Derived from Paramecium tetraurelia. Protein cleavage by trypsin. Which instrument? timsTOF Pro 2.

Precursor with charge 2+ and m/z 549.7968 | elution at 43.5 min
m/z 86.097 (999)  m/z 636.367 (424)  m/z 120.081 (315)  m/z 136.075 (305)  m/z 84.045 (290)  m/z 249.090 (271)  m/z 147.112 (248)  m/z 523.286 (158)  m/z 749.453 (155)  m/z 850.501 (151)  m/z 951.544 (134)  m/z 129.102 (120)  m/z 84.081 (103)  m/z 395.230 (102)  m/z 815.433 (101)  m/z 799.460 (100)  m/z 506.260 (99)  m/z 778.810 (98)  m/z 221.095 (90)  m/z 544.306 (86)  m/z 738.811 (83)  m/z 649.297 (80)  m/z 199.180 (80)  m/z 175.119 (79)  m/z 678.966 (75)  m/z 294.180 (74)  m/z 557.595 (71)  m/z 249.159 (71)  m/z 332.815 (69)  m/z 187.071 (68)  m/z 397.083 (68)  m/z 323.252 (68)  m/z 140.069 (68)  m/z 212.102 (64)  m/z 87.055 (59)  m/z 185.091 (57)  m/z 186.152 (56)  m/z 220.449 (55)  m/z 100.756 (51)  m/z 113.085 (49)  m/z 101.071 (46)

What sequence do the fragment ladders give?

The precursor is at m/z 549.7968, its charge is 2+, and its neutral mass is 1097.579 Da.

y series, C-terminal residue first, counted from water plus a proton (19.018):
y1 147.112: +128.094 = K
y2 294.180: +147.068 = F
y3 395.230: +101.050 = T
y4 523.286: +128.056 = Q
y5 636.367: +113.081 = L/I
y6 749.453: +113.086 = L/I
y7 850.501: +101.048 = T
y8 951.544: +101.043 = T
Remainder from the last y ion to MH+: 147.04 = M(+15.99)

The peptide matched here is M[Oxidation]TTLIQTFK; its mass is calculated as 1097.579 Da. The steps do not tell L from I, so the letters chosen there are not shown by the ladders.

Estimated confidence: 0.99
Explained peaks: 86.10 is L/I immonium, 636.37 is y5, 120.08 is F immonium, 84.05 is Q-NH3 immonium, 249.09 is b2, 147.11 is y1, 523.29 is y4, 749.45 is y6, 850.50 is y7, 951.54 is y8, 129.10 is y1-H2O, 84.08 is K-NH3 immonium, 395.23 is y3, 506.26 is y4-NH3, 221.10 is a2, 294.18 is y2, 185.09 is b2-CH4SO, 101.07 is Q immonium